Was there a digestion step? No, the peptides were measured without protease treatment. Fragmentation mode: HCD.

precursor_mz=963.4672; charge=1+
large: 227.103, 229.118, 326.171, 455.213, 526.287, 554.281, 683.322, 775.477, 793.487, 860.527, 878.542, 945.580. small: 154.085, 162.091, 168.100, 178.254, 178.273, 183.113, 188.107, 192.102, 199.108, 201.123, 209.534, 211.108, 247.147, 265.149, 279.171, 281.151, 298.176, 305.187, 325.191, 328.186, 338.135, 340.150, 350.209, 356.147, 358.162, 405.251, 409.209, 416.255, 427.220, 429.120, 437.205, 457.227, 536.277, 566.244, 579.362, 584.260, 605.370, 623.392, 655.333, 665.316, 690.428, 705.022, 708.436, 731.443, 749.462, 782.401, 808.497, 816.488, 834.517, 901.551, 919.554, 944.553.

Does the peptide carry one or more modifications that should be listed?
None.

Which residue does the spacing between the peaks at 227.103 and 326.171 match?
The separation is 99.068, consistent with valine (V) at residue mass 99.068.

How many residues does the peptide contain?
Length: 8 residues.

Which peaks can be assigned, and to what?
mz,ion
455.213,b4
227.103,b2
326.171,b3
683.322,b6
554.281,b5
526.287,a5
358.162,internal EVE
199.108,a2
427.220,a4
457.227,internal EVEV
328.186,internal VEV
437.205,b4-H2O
340.150,internal EVE-H2O
655.333,a6
298.176,a3
665.316,b6-H2O
536.277,b5-H2O
281.151,y2

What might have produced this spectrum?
{"PEVEVEVY": 0.99}

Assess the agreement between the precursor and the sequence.
The computed m/z is 963.4670; the error is therefore +0.3 ppm.

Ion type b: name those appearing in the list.
b2, b3, b4, b5 and b6.